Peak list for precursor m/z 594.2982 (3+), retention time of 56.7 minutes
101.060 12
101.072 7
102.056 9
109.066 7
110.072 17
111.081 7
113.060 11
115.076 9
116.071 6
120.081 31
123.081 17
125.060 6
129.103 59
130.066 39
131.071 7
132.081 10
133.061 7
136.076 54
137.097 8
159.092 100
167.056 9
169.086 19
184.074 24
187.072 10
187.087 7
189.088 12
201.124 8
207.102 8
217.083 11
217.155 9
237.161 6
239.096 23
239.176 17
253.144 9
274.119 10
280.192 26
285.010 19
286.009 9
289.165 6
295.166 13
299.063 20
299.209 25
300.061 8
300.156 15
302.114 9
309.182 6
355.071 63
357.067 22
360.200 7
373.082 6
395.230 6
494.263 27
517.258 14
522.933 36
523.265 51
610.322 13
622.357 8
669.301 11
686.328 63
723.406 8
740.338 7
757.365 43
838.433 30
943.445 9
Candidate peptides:
1) SEKPPAIDWAYYRAN - 99%
PTMs: none | Monoisotopic mass: 1779.8580 Da | Precursor error: +8.3 ppm | Intensity explained: 41% | Source protein: ATP synthase peripheral stalk subunit d, mitochondrial (Atp5pd, Q9DCX2) | Stretches of unproven order: S1-E2, K3-A6, R13-A14
Ions assigned: immonium W 159.09; y5 686.33; immonium Y 136.08; y4 523.27; y6 757.37; b8 838.43; internal PPAID 494.26; internal AID 300.16; b6 610.32; a2 189.09; y5-NH3 669.30; b2 217.08; y2-NH3 187.07; y7 943.45; immonium E 102.06; b7 723.41; y1 133.06; y3 360.20; y6-NH3 740.34

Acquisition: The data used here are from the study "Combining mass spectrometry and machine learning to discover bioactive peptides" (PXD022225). The sample derives from Mus musculus. No protease was added before measurement. Fragmentation technique: HCD.